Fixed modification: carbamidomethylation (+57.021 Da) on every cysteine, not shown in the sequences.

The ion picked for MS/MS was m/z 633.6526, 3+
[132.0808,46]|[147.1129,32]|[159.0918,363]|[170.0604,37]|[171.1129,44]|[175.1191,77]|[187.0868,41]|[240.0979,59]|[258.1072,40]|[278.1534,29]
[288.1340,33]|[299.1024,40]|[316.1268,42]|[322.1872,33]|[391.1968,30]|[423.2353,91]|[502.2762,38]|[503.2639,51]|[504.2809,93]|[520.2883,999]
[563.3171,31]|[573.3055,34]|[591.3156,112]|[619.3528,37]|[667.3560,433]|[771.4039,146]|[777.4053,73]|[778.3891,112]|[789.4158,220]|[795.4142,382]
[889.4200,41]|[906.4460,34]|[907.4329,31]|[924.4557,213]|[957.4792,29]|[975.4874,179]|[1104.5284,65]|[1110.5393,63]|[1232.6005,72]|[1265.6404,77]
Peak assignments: 175.1191 = y1 | 322.1872 = y2 | 423.2353 = y3 | 520.2883 = y4 | 667.3560 = y5 | 795.4142 = y6 | 924.4557 = y7 | 1110.5393 = y8 | 391.1968 = b3 | 504.2809 = b4 | 591.3156 = b5 | 789.4158 = b7 | 975.4874 = b8 | 1104.5284 = b9 | 1232.6005 = b10 | 502.2762 = y4-H2O | 503.2639 = y4-NH3 | 777.4053 = y6-H2O | 778.3891 = y6-NH3 | 906.4460 = y7-H2O | 907.4329 = y7-NH3 | 573.3055 = b5-H2O | 771.4039 = b7-H2O | 957.4792 = b8-H2O | 563.3171 = a5 | 240.0979 = int. EQ-H2O | 258.1072 = int. EQ | 288.1340 = int. TW | 316.1268 = int. WE | 159.0918 = Imm-W
Putative peptide: KFDISPTWEQFPTFR
Conf.: 99%
Other possibilities: none in contention
Modified residues: none
Elemental formula: C91H127N21O24
Theoretical neutral mass: 1897.9363 Da
Error: -0.2 ppm
Cleavages seen: 11 of 14
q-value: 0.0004
Precursor neutral mass: 1897.936 Da

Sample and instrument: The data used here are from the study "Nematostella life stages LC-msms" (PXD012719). The sample was sourced from Nematostella vectensis. The proteins were cleaved with trypsin. Instrument = Q Exactive. Processing: isotope clusters collapsed and converted to charge 1; other peaks left as measured.